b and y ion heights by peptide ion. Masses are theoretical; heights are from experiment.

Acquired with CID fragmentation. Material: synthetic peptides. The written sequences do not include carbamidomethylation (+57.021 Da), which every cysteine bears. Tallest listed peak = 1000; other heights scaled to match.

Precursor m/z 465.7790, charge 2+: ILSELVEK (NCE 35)
#1 227.175 ... 290 = b2
#2 276.155 ... 40 = y2
#3 314.207 ... 20 = b3
#4 352.695 ... 10 = y6++
#5 375.224 ... 20 = y3
#6 409.237 ... 480 = y7++
#7 443.250 ... 50 = b4
#8 488.308 ... 20 = y4
#9 556.334 ... 10 = b5
#10 617.350 ... 30 = y5
#11 655.403 ... 20 = b6
#12 704.383 ... 1000 = y6
#13 784.445 ... 10 = b7
#14 817.467 ... 70 = y7

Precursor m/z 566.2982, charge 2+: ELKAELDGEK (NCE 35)
#1 333.177 ... 833 = y3
#2 445.235 ... 667 = y8++
#3 501.777 ... 1000 = y9++
#4 690.330 ... 500 = y6
#5 761.368 ... 1000 = y7
#6 799.420 ... 333 = b7
#7 889.463 ... 167 = y8

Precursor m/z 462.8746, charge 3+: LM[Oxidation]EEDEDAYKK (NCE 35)
#1 147.113 ... 43 = y1
#2 255.158 ... 229 = y4++
#3 261.127 ... 229 = b2
#4 275.208 ... 43 = y2
#5 312.671 ... 229 = y5++
#6 377.193 ... 443 = y6++
#7 390.169 ... 86 = b3
#8 434.706 ... 129 = y7++
#9 438.271 ... 243 = y3
#10 499.227 ... 171 = y8++
#11 509.308 ... 214 = y4
#12 519.212 ... 71 = b4
#13 563.749 ... 1000 = y9++
#14 620.756 ... 86 = b10++
#15 624.335 ... 171 = y5
#16 634.239 ... 343 = b5
#17 637.266 ... 900 = y10++
#18 753.378 ... 43 = y6
#19 763.281 ... 57 = b6
#20 868.405 ... 43 = y7
#21 878.308 ... 86 = b7

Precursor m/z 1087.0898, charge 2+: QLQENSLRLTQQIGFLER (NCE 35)
#1 417.246 ... 56 = y3
#2 621.336 ... 278 = y5
#3 656.354 ... 111 = b11++
#4 680.888 ... 56 = y11++
#5 700.326 ... 56 = b6
#6 734.420 ... 167 = y6
#7 737.430 ... 111 = y12++
#8 776.926 ... 167 = b13++
#9 780.946 ... 333 = y13++
#10 805.436 ... 111 = b14++
#11 813.410 ... 111 = b7
#12 837.968 ... 1000 = y14++
#13 862.478 ... 278 = y7
#14 878.971 ... 111 = b15++
#15 902.489 ... 111 = y15++
#16 966.518 ... 167 = y16++
#17 969.511 ... 333 = b8
#18 990.537 ... 278 = y8
#19 1000.034 ... 222 = b17++
#20 1023.061 ... 1000 = y17++
#21 1091.584 ... 111 = y9
#22 1183.643 ... 167 = b10
#23 1204.668 ... 444 = y10
#24 1311.702 ... 333 = b11
#25 1360.770 ... 111 = y11
#26 1439.760 ... 111 = b12
#27 1552.844 ... 167 = b13
#28 1609.866 ... 111 = b14
#29 1756.934 ... 111 = b15
#30 1870.018 ... 56 = b16
#31 1999.061 ... 500 = b17

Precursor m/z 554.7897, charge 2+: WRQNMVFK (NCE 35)
#1 294.181 ... 340 = y2
#2 343.188 ... 50 = b2
#3 358.668 ... 40 = b5++
#4 393.250 ... 60 = y3
#5 408.203 ... 40 = b6++
#6 461.750 ... 20 = y7++
#7 471.246 ... 40 = b3
#8 481.737 ... 40 = b7++
#9 524.290 ... 120 = y4
#10 585.289 ... 60 = b4
#11 638.333 ... 20 = y5
#12 716.330 ... 220 = b5
#13 766.392 ... 70 = y6
#14 815.398 ... 1000 = b6
#15 962.466 ... 500 = b7

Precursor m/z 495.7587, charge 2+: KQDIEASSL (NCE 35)
#1 219.134 ... 289 = y2
#2 257.161 ... 11 = b2
#3 306.166 ... 178 = y3
#4 307.661 ... 22 = b5++
#5 343.179 ... 22 = b6++
#6 372.188 ... 33 = b3
#7 377.203 ... 178 = y4
#8 386.695 ... 44 = b7++
#9 430.211 ... 178 = b8++
#10 485.272 ... 300 = b4
#11 506.246 ... 167 = y5
#12 614.314 ... 1000 = b5
#13 619.330 ... 33 = y6
#14 685.352 ... 467 = b6
#15 734.357 ... 33 = y7
#16 772.384 ... 556 = b7
#17 859.416 ... 533 = b8

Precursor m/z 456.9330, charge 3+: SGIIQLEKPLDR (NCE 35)
#1 175.119 ... 19 = y1
#2 250.645 ... 19 = y4++
#3 314.692 ... 38 = y5++
#4 371.229 ... 19 = b4
#5 435.756 ... 57 = y7++
#6 499.287 ... 94 = b5
#7 500.283 ... 170 = y4
#8 556.327 ... 76 = y9++
#9 597.840 ... 19 = b11++
#10 628.378 ... 1000 = y5
#11 741.414 ... 19 = b7

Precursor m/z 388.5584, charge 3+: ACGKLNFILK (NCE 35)
#1 130.602 ... 10 = y2++
#2 147.113 ... 20 = y1
#3 232.075 ... 150 = b2
#4 260.197 ... 40 = y2
#5 373.281 ... 50 = y3
#6 374.242 ... 20 = y6++
#7 438.289 ... 30 = y7++
#8 452.739 ... 30 = b8++
#9 466.800 ... 1000 = y8++
#10 509.281 ... 10 = b9++
#11 520.349 ... 40 = y4
#12 546.815 ... 570 = y9++
#13 634.392 ... 10 = y5
#14 747.476 ... 30 = y6
#15 791.387 ... 10 = b7
#16 904.471 ... 20 = b8

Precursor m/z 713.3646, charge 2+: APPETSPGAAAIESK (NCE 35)
#1 234.145 ... 30 = y2
#2 266.150 ... 10 = b3
#3 345.195 ... 20 = y7++
#4 363.187 ... 30 = y3
#5 395.193 ... 60 = b4
#6 476.271 ... 40 = y4
#7 496.240 ... 80 = b5
#8 547.309 ... 60 = y5
#9 583.272 ... 180 = b6
#10 618.346 ... 40 = y6
#11 629.320 ... 770 = y13++
#12 677.846 ... 1000 = y14++
#13 680.325 ... 10 = b7
#14 689.383 ... 10 = y7
#15 746.404 ... 30 = y8
#16 808.384 ... 30 = b9
#17 843.457 ... 560 = y9
#18 879.421 ... 30 = b10
#19 930.489 ... 260 = y10
#20 950.458 ... 40 = b11
#21 1031.537 ... 230 = y11
#22 1063.542 ... 70 = b12
#23 1160.579 ... 50 = y12
#24 1192.584 ... 80 = b13
#25 1257.632 ... 930 = y13

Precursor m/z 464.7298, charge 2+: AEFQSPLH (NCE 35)
#1 156.077 ... 50 = y1
#2 201.087 ... 470 = b2
#3 227.126 ... 50 = y4++
#4 269.161 ... 30 = y2
#5 348.155 ... 190 = b3
#6 364.690 ... 780 = y6++
#7 366.214 ... 220 = y3
#8 429.211 ... 60 = y7++
#9 453.246 ... 560 = y4
#10 476.214 ... 100 = b4
#11 563.246 ... 110 = b5
#12 581.304 ... 270 = y5
#13 728.373 ... 1000 = y6
#14 773.383 ... 30 = b7

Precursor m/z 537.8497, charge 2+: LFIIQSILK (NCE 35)
#1 260.197 ... 100 = y2
#2 261.160 ... 540 = b2
#3 373.281 ... 60 = y3
#4 374.244 ... 270 = b3
#5 460.313 ... 200 = y4
#6 481.308 ... 60 = y8++
#7 487.328 ... 130 = b4
#8 588.372 ... 280 = y5
#9 615.386 ... 70 = b5
#10 701.456 ... 520 = y6
#11 702.419 ... 180 = b6
#12 814.540 ... 1000 = y7
#13 815.503 ... 410 = b7
#14 928.587 ... 60 = b8
#15 961.608 ... 40 = y8

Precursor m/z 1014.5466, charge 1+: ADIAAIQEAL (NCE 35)
#1 371.193 ... 30 = b4
#2 442.230 ... 100 = b5
#3 460.240 ... 40 = y4
#4 555.314 ... 130 = b6
#5 573.324 ... 40 = y5
#6 644.361 ... 20 = y6
#7 683.372 ... 120 = b7
#8 715.398 ... 20 = y7
#9 812.415 ... 490 = b8
#10 883.452 ... 1000 = b9

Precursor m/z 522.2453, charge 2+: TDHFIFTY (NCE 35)
#1 182.081 ... 550 = y1
#2 283.129 ... 510 = y2
#3 354.141 ... 20 = b3
#4 414.208 ... 90 = y6++
#5 430.197 ... 350 = y3
#6 431.708 ... 250 = b7++
#7 471.721 ... 20 = y7++
#8 501.209 ... 70 = b4
#9 614.293 ... 560 = b5
#10 690.350 ... 20 = y5
#11 761.362 ... 660 = b6
#12 862.409 ... 1000 = b7